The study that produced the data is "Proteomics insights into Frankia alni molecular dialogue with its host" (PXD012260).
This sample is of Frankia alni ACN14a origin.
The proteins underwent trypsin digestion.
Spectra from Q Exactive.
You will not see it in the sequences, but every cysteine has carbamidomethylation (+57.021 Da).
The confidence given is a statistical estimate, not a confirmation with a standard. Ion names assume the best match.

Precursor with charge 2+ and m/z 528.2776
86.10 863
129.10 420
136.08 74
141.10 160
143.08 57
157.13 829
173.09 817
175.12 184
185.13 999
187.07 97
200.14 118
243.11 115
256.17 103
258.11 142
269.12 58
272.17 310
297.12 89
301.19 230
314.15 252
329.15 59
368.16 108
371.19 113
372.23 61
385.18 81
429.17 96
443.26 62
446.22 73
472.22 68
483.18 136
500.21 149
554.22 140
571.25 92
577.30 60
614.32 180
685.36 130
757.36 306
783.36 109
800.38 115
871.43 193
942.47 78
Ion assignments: y2 173.09 | y3 301.19 | y4 372.23 | y5 443.26 | y7 614.32 | y8 685.36 | y9 800.38 | y10 871.43 | y11 942.47 | b2 185.13 | b3 256.17 | b4 371.19 | y9-NH3 783.36 | a2 157.13 | int(AA) 143.08 | int(AD) 187.07 | int(AK) 200.14 | int(AGN) 243.11 | int(AAD) 258.11 | int(AGNA) 314.15 | int(AADA) 329.15 | immonium L/I 86.10
Call: LAADAGNAAKPG [0.99]
Elemental formula: C44H74N14O16 | Calculated mass: 1054.5407 Da | Intensity explained: 69% | Backbone bonds with an ion: 9 of 11 | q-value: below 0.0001 | Protein's organism: Frankia alni | Neutral mass: 1054.541 Da | Order taken from the database: G6-N7, P11-G12